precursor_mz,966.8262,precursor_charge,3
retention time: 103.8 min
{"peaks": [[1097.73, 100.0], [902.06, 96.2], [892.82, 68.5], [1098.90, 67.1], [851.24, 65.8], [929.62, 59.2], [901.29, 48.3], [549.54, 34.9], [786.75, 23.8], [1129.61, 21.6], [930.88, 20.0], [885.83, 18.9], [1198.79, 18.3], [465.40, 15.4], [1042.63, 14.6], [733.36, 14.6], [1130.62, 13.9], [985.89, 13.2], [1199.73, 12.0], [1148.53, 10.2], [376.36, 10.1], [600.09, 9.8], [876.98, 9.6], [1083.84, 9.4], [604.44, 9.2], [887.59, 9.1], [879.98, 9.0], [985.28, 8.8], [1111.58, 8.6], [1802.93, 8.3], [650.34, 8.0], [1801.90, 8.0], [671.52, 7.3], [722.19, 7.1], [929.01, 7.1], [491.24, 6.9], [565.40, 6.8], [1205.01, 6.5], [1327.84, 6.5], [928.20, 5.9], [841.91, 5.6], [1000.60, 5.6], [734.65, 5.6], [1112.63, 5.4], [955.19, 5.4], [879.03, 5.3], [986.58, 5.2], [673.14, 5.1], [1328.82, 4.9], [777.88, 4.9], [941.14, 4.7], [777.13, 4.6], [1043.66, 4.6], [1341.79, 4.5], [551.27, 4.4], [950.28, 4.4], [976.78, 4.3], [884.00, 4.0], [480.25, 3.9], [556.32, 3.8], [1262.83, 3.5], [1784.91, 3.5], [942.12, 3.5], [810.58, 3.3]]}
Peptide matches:
* [TMT6plex]-LHAVC[Carbamidomethyl]TMSPDTEETPAPVELDK[TMT6plex] (0.99)
Monoisotopic mass: 2897.4556 Da
Explained intensity: 77%
Backbone bonds with an ion: 16 of 21
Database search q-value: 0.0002
Protein match: Highly reducing polyketide synthase sdnO (PAPYR_8743, A0ABQ8UFG9)
Taxon: Paratrimastix pyriformis
Residues the ladder does not order: L1-H2, V4-C5, T6-M7, P9-D10, P17-V18
Assigned peaks:
mz,ion
376.36,y1 +K[TMT6plex]
491.24,y2 +D
604.44,y3 +L
733.36,y4 +E
929.62,y6 +PV
465.40,y6 2+
1000.60,y7 +A
1097.73,y8 +P
549.54,y8 2+
1198.79,y9 +T
600.09,y9 2+
1327.84,y10 +E
885.83,y14 2+
929.01,y15 2+ +S
480.25,b2 +[TMT6plex]-LH
551.27,b3 +A
810.58,b5 +VC[Carbamidomethyl]
1042.63,b7 +TM
1129.61,b8 +S
565.40,b8 2+
1341.79,b10 +PD
671.52,b10 2+
722.19,b11 2+ +T
786.75,b12 2+ +E
851.24,b13 2+ +E
1801.90,b14 +T
901.29,b14 2+
950.28,b15 2+ +P
1083.84,b18 2+ +APV
1148.53,b19 2+ +E
1111.58,b8-H2O
841.91,b13-H2O 2+
892.82,b14-H2O 2+
941.14,b15-H2O 2+
985.89,b16 2+ or y16-H2O 2+
1043.66,b7 13C
1098.90,y8 13C
1112.63,b8-H2O 13C
1130.62,b8 13C
1199.73,y9 13C
1328.82,y10 13C
1802.93,b14 13C

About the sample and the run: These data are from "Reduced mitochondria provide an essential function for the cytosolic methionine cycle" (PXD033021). Sample source (organism): Paratrimastix pyriformis. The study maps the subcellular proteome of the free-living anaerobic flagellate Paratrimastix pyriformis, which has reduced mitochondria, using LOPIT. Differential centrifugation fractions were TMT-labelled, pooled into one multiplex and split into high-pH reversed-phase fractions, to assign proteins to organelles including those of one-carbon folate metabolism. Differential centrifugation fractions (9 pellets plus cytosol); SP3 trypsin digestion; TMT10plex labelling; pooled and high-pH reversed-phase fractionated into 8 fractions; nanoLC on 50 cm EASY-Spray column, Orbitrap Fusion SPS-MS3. The sample: material: cells; tmt channels: differential centrifugation subcellular fractions (LOPIT). The proteins underwent trypsin digestion. Mass spectrometer Orbitrap Fusion, fragmentation CID. Fragments were measured at unit resolution, so match them within 0.5 m/z.